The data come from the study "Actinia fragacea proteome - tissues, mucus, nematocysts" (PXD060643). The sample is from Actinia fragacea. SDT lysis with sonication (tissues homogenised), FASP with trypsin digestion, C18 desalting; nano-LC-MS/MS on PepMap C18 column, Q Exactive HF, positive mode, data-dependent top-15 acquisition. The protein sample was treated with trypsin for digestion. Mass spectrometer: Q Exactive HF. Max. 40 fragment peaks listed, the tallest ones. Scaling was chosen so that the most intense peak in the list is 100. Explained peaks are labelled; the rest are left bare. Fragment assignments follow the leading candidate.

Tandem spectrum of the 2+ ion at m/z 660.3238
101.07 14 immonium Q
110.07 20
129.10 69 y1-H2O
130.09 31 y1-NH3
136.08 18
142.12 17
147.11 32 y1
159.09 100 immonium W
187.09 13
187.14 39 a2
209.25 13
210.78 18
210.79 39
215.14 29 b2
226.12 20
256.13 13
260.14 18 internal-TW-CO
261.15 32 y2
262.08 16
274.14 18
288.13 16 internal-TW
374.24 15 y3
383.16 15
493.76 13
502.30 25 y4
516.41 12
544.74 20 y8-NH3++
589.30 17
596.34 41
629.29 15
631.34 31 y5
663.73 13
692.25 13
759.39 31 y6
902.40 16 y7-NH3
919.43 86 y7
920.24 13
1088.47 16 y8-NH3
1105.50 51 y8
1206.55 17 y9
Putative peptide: LTWC(+57.02)QEQINK (near certain, 99%)
Mods: carbamidomethylation on C4
Theoretical neutral mass: 1318.6340 Da
Share of listed intensity explained: 66%
Backbone bonds with an ion: 9 of 9
Termini: one end was not made by the enzyme
Order not fixed by the main ion series: none